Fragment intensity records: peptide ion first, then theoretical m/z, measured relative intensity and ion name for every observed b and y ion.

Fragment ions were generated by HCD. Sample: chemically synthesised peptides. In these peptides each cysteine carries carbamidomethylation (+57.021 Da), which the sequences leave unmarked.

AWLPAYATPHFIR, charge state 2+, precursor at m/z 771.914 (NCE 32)
(175.119 60) y1; (258.124 899) b2
(288.203 30) y2; (371.208 60) b3
(435.271 30) y3; (502.769 60) y8++
(538.288 40) y9++; (572.330 10) y4
(586.814 420) y10++; (643.356 80) y11++
(669.383 390) y5; (770.431 200) y6
(841.468 280) y7; (1004.531 300) y8
(1075.568 180) y9; (1172.621 999) y10
(1285.705 60) y11

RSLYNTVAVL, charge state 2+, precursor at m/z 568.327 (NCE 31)
(132.102 90) y1; (231.170 170) y2
(302.207 20) y3; (317.669 20) b5++
(357.224 20) b3; (368.193 250) b6++
(417.727 80) b7++; (453.246 40) b8++
(520.288 50) b4; (634.331 120) b5
(735.378 559) b6; (834.447 290) b7
(905.484 999) b8; (1004.552 150) b9

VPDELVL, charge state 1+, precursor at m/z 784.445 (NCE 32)
(197.128 80) b2; (231.170 30) y2
(312.155 120) b3; (441.198 569) b4
(554.282 999) b5; (653.350 200) b6
(685.377 80) y6

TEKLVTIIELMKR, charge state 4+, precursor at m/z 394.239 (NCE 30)
(175.119 220) y1; (217.631 20) y3++
(231.098 90) b2; (274.173 120) y4++
(301.521 10) y7+++; (303.214 160) y2
(335.204 40) y8+++; (336.700 20) b6++
(338.694 170) y5++; (359.193 120) b3
(395.236 819) y6++; (434.254 340) y3
(448.620 40) y11+++; (451.778 240) y7++
(472.277 350) b4; (502.302 290) y8++
(547.338 629) y4; (551.836 70) y9++
(571.345 90) b5; (608.378 30) y10++
(672.393 50) b6; (676.381 999) y5
(785.477 20) b7; (789.465 739) y6
(902.549 50) y7; (1003.597 40) y8

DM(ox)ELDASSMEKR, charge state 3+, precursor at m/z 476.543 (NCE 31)
(152.111 61) y2++; (175.119 540) y1
(263.070 560) b2; (282.152 184) y4++
(303.214 591) y2; (325.668 265) y5++
(369.184 479) y6++; (392.112 235) b3
(404.703 673) y7++; (432.257 673) y3
(462.216 938) y8++; (518.758 897) y9++
(563.297 540) y4; (583.280 683) y10++
(620.223 71) b5; (627.255 153) b11++
(650.329 999) y5; (737.361 866) y6
(808.398 469) y7; (923.425 714) y8

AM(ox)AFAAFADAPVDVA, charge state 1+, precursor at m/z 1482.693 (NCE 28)
(219.080 90) b2; (290.117 210) b3
(437.185 370) b4; (500.271 819) y5
(508.222 639) b5; (571.309 290) y6
(579.260 999) b6; (726.328 789) b7
(797.365 460) b8; (904.441 110) y9
(912.392 919) b9; (975.478 130) y10
(983.429 949) b10; (1179.550 70) b12
(1393.646 70) b14

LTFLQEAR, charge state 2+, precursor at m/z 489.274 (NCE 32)
(175.119 170) y1; (215.139 250) b2
(246.156 210) y2; (308.674 40) y5++
(362.207 40) b3; (375.199 160) y3
(382.208 40) y6++; (503.257 649) y4
(616.341 659) y5; (763.410 999) y6
(864.457 340) y7

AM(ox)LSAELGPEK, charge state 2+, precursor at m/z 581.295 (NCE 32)
(147.113 50) y1; (219.080 849) b2
(276.155 10) y2; (332.164 110) b3
(373.208 230) y3; (419.196 30) b4
(430.230 410) y4; (543.314 260) y5
(545.776 50) y10++; (619.276 10) b6
(672.356 120) y6; (743.393 260) y7
(830.425 779) y8; (943.509 999) y9

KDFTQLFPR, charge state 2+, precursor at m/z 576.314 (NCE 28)
(244.129 143) b2; (272.172 214) y2
(391.198 71) b3; (419.240 214) y3
(532.324 214) y4; (660.383 214) y5
(761.430 285) y6; (880.456 143) b7
(908.499 571) y7; (1023.526 999) y8

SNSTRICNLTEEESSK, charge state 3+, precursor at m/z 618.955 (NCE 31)
(147.113 70) y1; (202.082 270) b2
(234.145 100) y2; (289.114 20) b3
(321.177 180) y3; (405.180 70) y7++
(450.219 100) y4; (523.756 70) b9++
(546.263 60) b5; (574.280 30) b10++
(579.262 240) y5; (659.347 70) b6
(708.305 440) y6; (733.351 70) y12++
(783.875 180) y13++; (809.352 779) y7
(811.360 40) b14++; (819.378 180) b7
(827.391 999) y14++; (884.413 60) y15++
(922.436 90) y8; (933.421 330) b8
(1036.479 70) y9; (1046.505 60) b9
(1196.510 20) y10

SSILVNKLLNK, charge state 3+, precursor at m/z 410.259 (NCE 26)
(147.113 80) y1; (175.071 280) b2
(244.166 10) y4++; (261.156 100) y2
(288.155 50) b3; (308.213 20) y5++
(365.235 110) y6++; (374.240 90) y3
(401.239 30) b4; (414.769 380) y7++
(471.311 999) y8++; (487.324 110) y4
(500.308 10) b5; (527.853 859) y9++
(571.369 360) y10++; (615.419 60) y5
(729.462 270) y6; (828.530 280) y7
(941.614 90) y8